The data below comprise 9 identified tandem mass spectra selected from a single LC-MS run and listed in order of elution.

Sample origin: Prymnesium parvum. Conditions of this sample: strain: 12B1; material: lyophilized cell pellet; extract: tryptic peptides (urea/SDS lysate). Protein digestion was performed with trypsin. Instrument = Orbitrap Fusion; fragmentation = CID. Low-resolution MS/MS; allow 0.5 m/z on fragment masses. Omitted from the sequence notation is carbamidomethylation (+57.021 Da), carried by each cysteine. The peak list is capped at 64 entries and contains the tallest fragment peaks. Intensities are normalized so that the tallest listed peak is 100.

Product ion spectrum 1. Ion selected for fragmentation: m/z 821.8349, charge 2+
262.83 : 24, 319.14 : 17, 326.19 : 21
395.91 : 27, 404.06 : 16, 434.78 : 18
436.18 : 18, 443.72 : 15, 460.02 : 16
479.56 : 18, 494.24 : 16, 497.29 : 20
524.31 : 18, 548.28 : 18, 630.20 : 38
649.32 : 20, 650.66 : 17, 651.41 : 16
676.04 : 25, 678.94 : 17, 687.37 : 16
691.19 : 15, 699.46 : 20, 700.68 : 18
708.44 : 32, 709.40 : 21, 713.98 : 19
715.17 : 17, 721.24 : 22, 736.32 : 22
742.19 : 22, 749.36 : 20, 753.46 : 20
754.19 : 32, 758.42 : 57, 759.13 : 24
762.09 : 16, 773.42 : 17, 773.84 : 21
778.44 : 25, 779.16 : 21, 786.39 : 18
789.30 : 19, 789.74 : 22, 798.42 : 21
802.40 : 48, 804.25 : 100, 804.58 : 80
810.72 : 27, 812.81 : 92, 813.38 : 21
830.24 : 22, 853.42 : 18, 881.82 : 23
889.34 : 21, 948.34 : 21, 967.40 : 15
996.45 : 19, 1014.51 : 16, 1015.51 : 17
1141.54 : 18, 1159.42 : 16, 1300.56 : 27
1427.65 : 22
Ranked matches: {"QSAGSAM(ox)ESESGTCPK": "fairly confident"}
Protein match: EF-hand domain-containing protein (AB1Y20_013495, A0AB34IG11); Protein's organism: Prymnesium parvum; Residues the ladder does not order: Q1-S2, G4-A6, M7-T13, C14-K16
Fragment annotation:
b4-H2O: 326.19
y3: 404.06
b7 or y6: 649.32
y13++: 678.94
y7 or b8: 778.44
p-H2O++: 812.81
y10: 1141.54
y14: 1427.65

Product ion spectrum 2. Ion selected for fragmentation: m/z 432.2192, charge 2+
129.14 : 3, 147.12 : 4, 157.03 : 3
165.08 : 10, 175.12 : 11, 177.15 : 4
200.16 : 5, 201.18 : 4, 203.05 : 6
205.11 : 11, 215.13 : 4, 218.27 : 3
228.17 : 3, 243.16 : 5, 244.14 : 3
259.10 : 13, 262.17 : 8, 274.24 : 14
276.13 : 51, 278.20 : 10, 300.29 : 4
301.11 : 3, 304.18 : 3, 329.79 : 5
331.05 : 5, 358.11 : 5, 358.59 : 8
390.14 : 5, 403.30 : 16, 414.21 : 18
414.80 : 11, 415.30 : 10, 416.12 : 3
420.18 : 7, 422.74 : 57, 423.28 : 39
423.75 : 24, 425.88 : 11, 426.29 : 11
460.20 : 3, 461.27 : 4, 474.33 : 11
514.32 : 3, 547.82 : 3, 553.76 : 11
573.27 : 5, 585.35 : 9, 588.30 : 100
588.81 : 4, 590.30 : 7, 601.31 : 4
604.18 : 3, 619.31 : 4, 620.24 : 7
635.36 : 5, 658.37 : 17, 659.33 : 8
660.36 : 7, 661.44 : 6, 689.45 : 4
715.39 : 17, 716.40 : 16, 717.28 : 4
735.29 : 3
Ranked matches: {"FQNAEVR": "confident"}
Protein match: Phosphoglycerate mutase (AB1Y20_003844, A0AB34J811); Protein's organism: Prymnesium parvum; Residues the ladder does not order: none
Fragment annotation:
y1: 175.12
b2-NH3: 259.10
y2: 274.24
b2: 276.13
b3: 390.14
y3: 403.30
p-H2O++: 422.74
b4: 461.27
y4: 474.33
b5-NH3: 573.27
y5: 588.30
b5: 590.30
b6: 689.45
y6: 716.40
y6 isotope: 717.28

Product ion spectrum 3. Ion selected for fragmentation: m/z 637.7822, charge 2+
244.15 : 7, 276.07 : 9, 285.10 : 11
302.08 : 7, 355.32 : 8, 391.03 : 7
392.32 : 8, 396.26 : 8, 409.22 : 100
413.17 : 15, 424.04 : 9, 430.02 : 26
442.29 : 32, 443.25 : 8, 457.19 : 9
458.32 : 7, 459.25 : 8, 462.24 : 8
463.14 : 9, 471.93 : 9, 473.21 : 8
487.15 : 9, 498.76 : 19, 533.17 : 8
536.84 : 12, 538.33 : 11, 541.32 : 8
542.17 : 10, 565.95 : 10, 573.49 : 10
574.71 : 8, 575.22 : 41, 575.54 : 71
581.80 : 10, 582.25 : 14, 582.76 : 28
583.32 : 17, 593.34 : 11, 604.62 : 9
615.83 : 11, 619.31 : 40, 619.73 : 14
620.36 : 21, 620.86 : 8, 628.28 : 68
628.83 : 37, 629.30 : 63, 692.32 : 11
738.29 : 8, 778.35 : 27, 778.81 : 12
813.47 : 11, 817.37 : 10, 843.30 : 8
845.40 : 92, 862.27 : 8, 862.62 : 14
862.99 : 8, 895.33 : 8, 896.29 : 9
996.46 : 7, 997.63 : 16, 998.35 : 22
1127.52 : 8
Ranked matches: {"WDQPSQADEAK": "fairly confident"}
Protein match: TOG domain-containing protein (AB1Y20_017393, A0AB34JNA8); Protein's organism: Prymnesium parvum; Residues the ladder does not order: W1-D2, P4-Q6, D8-K11
Fragment annotation:
b2: 302.08
b3-NH3: 413.17
b3: 430.02
y4: 462.24
y9++: 487.15
y5: 533.17
p-H2O++: 628.83
b7: 813.47
y8: 845.40

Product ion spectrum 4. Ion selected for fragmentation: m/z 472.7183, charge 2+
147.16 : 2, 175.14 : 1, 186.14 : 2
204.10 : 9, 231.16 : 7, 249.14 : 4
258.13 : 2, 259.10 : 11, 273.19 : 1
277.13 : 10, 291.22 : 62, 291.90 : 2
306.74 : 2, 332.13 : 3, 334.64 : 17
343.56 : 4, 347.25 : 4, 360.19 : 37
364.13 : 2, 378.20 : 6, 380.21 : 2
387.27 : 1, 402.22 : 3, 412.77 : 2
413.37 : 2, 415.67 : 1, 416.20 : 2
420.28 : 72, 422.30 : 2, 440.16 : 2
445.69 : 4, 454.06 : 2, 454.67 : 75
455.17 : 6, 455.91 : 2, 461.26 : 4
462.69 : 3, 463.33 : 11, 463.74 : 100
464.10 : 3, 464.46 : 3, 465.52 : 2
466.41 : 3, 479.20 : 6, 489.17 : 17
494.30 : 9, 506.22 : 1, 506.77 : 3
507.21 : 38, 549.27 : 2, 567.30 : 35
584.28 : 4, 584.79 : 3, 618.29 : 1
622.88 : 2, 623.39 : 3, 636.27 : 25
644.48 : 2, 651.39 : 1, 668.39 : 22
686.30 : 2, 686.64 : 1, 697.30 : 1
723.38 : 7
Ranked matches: {"EFTFESGK": "confident"}
Protein match: V-type proton ATPase subunit C (AB1Y20_008614, A0AB34ITP9); Protein's organism: Prymnesium parvum; Residues the ladder does not order: E1-F2, G7-K8
Fragment annotation:
y2: 204.10
a2: 249.14
b2-H2O: 259.10
b2: 277.13
y3: 291.22
y6++: 334.64
b3-H2O: 360.19
b3: 378.20
y4-H2O: 402.22
y4: 420.28
p-H2O++: 463.74
b4-H2O: 507.21
y5: 567.30
b5-H2O: 636.27
y6: 668.39
b6-H2O: 723.38

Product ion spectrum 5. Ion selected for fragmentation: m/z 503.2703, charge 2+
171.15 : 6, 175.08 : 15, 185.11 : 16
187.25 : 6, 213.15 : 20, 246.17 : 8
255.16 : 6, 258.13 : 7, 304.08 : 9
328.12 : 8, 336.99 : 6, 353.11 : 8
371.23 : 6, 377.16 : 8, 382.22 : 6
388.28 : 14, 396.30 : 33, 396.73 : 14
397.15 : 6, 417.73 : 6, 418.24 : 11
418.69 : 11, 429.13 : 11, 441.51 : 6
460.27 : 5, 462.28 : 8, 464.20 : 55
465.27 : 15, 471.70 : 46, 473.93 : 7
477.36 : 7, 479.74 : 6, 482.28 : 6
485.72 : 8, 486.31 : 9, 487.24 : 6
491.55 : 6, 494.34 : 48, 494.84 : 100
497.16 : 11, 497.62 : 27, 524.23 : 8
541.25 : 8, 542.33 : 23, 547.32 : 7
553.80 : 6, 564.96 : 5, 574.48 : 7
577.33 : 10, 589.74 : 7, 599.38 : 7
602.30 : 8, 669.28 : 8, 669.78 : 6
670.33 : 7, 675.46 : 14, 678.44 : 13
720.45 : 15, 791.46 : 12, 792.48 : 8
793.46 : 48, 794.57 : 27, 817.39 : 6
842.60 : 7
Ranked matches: {"VLDTISMAR": "confident"}
Protein match: L-ascorbate peroxidase (AB1Y20_022242, A0AB34JI96); Protein's organism: Prymnesium parvum; Residues the ladder does not order: V1-L2
Fragment annotation:
y1: 175.08
a2: 185.11
b2: 213.15
y2: 246.17
b3: 328.12
y3: 377.16
b4: 429.13
y4: 464.20
y4 isotope: 465.27
p-H2O++: 494.34
b5-H2O: 524.23
b5: 542.33
y5: 577.33
y6: 678.44
y7: 793.46
y7 isotope: 794.57

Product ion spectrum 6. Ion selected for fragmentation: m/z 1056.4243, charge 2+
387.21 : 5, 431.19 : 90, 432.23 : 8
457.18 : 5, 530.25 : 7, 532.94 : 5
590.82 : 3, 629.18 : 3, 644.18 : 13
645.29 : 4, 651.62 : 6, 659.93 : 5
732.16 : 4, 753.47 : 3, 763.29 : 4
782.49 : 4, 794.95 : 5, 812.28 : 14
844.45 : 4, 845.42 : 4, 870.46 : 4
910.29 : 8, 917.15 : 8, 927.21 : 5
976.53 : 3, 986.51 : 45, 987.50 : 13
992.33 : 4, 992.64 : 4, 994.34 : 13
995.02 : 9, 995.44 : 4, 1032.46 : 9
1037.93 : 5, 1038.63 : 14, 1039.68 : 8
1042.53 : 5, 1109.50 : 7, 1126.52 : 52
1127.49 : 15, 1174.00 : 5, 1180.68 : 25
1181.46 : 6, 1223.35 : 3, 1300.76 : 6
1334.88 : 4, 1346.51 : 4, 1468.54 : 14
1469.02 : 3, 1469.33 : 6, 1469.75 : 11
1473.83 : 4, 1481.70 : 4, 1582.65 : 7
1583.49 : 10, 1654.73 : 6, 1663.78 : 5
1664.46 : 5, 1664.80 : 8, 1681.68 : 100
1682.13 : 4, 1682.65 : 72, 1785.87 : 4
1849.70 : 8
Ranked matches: {"AAADEADPANEAPDDEVPADE": "fairly confident"}
Protein match: Radial spoke protein 3 (AB1Y20_016841, A0AB34I979); Protein's organism: Prymnesium parvum; Residues the ladder does not order: A1-E5, P8-A9, N10-A12, D14-E16, P18-A19, D20-E21
Fragment annotation:
y4: 431.19
y4 isotope: 432.23
y5: 530.25
b7: 644.18
b7 isotope: 645.29
b9: 812.28
y9: 986.51
y9 isotope: 987.50
b12-NH3: 1109.50
b12: 1126.52
b12 isotope: 1127.49
b13: 1223.35
y14: 1468.54
b16: 1582.65
y15: 1583.49
y16: 1654.73
b17-H2O: 1663.78
b17-NH3: 1664.80
b17: 1681.68
b19: 1849.70

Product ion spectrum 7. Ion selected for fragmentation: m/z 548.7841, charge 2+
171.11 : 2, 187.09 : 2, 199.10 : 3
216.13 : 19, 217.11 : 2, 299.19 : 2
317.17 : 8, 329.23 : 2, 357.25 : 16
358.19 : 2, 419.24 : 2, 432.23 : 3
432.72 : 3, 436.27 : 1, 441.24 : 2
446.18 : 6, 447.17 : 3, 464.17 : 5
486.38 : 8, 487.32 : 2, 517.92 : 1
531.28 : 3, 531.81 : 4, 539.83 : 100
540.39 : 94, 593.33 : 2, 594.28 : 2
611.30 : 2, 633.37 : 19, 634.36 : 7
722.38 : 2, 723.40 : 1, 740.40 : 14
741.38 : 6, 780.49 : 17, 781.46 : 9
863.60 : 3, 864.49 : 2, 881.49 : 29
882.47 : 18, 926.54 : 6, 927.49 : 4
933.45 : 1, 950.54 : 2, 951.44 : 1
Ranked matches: {"TNTFFEPLK": "confident"}
Protein match: GST N-terminal domain-containing protein (AB1Y20_001968, A0AB34J7R3); Protein's organism: Prymnesium parvum; Residues the ladder does not order: T1-N2, P7-K9
Fragment annotation:
b2-NH3: 199.10
b2: 216.13
b3-H2O: 299.19
b3: 317.17
y3: 357.25
y3 isotope: 358.19
y7-H2O++: 432.23
b4-H2O: 446.18
b4: 464.17
y4: 486.38
y4 isotope: 487.32
p-H2O++: 539.83
b5-H2O: 593.33
b5: 611.30
y5: 633.37
y5 isotope: 634.36
b6-H2O: 722.38
b6: 740.40
b6 isotope: 741.38
y6: 780.49
y6 isotope: 781.46
y7-H2O: 863.60
y7: 881.49
y7 isotope: 882.47

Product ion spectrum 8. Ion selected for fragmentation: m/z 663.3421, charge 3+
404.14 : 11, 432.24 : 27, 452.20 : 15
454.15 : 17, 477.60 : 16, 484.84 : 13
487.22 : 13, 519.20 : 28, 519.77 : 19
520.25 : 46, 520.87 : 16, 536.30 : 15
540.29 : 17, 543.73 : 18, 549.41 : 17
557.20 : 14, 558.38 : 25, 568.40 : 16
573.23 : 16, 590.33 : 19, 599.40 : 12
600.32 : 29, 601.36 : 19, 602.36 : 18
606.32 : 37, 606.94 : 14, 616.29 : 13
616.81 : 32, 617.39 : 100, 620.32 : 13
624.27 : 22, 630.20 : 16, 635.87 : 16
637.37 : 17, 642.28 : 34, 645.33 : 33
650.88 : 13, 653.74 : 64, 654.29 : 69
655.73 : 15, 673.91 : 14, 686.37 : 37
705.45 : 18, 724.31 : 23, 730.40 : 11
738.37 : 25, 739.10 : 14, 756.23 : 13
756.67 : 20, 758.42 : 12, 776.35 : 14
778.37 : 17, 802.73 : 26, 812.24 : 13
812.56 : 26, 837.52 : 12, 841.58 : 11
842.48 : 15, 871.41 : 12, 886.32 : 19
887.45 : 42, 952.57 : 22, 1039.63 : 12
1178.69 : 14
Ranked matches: {"TLDAQLNPVYQQPPTFR": "confident"}
Protein match: Thioesterase domain-containing protein (AB1Y20_008045, A0AB34ITV0); Protein's organism: Prymnesium parvum; Residues the ladder does not order: T1-L2, D3-Q5, P14-R17
Fragment annotation:
y8++: 519.20
y4: 520.25
b10++: 558.38
y9++: 568.40
y5-H2O: 599.40
y5-NH3: 600.32
y10++: 616.81
y5: 617.39
b6: 642.28
y11++: 673.91
b12++: 686.37
y12++: 730.40
b7-H2O: 738.37
y15++: 887.45
b9: 952.57

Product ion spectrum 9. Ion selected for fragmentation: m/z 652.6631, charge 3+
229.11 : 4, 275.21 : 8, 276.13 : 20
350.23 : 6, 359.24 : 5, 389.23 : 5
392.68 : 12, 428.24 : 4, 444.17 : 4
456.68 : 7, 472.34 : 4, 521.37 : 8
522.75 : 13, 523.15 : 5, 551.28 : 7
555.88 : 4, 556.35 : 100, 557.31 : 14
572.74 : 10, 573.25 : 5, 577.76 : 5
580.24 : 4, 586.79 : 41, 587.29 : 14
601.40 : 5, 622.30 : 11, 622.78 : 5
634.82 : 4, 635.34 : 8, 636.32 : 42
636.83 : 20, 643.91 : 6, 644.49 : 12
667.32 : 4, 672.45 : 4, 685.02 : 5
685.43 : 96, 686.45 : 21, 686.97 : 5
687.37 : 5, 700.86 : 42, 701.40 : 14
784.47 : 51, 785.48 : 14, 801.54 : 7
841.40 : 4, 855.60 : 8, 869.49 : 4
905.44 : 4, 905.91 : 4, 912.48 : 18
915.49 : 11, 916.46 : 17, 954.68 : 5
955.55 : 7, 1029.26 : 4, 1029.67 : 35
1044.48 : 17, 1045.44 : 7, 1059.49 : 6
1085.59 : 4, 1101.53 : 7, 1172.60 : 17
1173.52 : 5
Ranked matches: {"YSHIWDIEGAVEPAIGAK": "confident"}
Protein match: Protochlorophyllide reductase (AB1Y20_011385, A0AB34IQG2); Protein's organism: Prymnesium parvum; Residues the ladder does not order: Y1-W5, D6-I7, P13-I15, G16-A17
Fragment annotation:
y3: 275.21
y8++ or b6-H2O++: 392.68
y9++: 428.24
y10++: 456.68
y11++: 521.37
b8++: 522.75
b9++: 551.28
y6: 556.35
y6 isotope: 557.31
b10++: 586.79
y13++: 635.34
b11++: 636.32
y7-H2O: 667.32
y7: 685.43
y7 isotope: 686.45
b12++: 700.86
y8: 784.47
y8 isotope: 785.48
b15++: 841.40
y9: 855.60
b17++: 905.44
y10: 912.48
b7: 915.49
b8: 1044.48
b8 isotope: 1045.44
b9: 1101.53
b10: 1172.60
b10 isotope: 1173.52